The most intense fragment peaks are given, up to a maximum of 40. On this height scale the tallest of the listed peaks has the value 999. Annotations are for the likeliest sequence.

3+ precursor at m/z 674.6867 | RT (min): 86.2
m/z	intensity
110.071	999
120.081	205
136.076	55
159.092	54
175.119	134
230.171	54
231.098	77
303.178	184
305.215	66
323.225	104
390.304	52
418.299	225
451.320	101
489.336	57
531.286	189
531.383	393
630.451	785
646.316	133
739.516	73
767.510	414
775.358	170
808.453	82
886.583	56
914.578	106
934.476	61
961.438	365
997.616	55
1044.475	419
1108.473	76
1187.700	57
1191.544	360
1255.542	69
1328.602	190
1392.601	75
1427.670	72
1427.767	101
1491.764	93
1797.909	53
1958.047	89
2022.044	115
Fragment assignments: 110.07 (immonium H), 120.08 (immonium F), 159.09 (immonium W), 175.12 (y_1), 303.18 (y_2), 305.22 (cleaved tag), 390.30 (a_1), 418.30 (b_1), 531.29 (y_4), 531.38 (b_2), 630.45 (b_3), 646.32 (y_5), 739.52 (a_4), 767.51 (b_4), 775.36 (y_6), 886.58 (a_5), 914.58 (b_5), 961.44 (y_7), 997.62 (b_6-CH4SO), 1044.48 (y_8-CH4SO), 1108.47 (y_8), 1191.54 (y_9-CH4SO), 1255.54 (y_9), 1328.60 (y_10-CH4SO), 1392.60 (y_10), 1427.67 (y_11-CH4SO), 1427.77 (b_9-CH4SO), 1491.76 (b_9), 2022.04 (prec)
Candidates:
  (+304.21)-IIVHFM(+15.99)WEDVEQR: 99%
Elemental formula: C86[13C]7H141N21[15N]2O25S
Calculated mass: 2021.0365 Da
Precursor mass error: +0.9 ppm
Share of listed intensity explained: 89%
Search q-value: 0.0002
Observed mass: 2021.038 Da
Order taken from the database: V10-E11

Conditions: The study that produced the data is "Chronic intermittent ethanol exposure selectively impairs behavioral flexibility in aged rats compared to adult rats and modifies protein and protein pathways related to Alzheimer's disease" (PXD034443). The biological material was derived from Rattus norvegicus. Conditions of this sample: material: hippocampus; time: young adult (8 weeks old at start); tmt mix: ethanol gavage and water gavage rats; fraction: 7. The proteins underwent trypsin digestion. The instrument was Q Exactive HF.